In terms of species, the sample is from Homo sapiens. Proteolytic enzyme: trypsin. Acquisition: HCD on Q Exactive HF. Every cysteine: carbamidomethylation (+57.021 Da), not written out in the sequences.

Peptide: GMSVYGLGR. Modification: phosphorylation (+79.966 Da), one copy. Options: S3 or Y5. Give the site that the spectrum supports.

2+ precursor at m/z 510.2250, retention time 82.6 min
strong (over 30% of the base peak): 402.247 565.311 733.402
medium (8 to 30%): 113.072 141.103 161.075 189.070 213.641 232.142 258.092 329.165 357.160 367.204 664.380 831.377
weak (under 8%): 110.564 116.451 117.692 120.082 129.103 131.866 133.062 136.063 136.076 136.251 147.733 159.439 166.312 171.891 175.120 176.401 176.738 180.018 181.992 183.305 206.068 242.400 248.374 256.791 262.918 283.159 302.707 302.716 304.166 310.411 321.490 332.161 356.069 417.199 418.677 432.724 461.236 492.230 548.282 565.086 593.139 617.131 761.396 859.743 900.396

Ion evidence (y5++ at 283.159, y5+ at 565.311 and y6+ at 664.380) fits S3, not Y5. The modification sits at S3, so the peptide is GMS[+79.9663]VYGLGR.

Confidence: 0.99
Peaks accounted for: y5+ at 565.311, y4+ at 402.247, y7-H3PO4+ at 733.402, b3-H3PO4+ at 258.092, a2+ at 161.075, b4-H3PO4+ at 357.160, y7-H3PO4++ at 367.204, y6+ at 664.380, y2+ at 232.142, b2+ at 189.070, y7+ at 831.377, precursor-H3PO4++ at 461.236, y5++ at 283.159, y1+ at 175.120, Y immonium at 136.076, b3+ at 356.069, y8-H3PO4++ at 432.724, y5-NH3+ at 548.282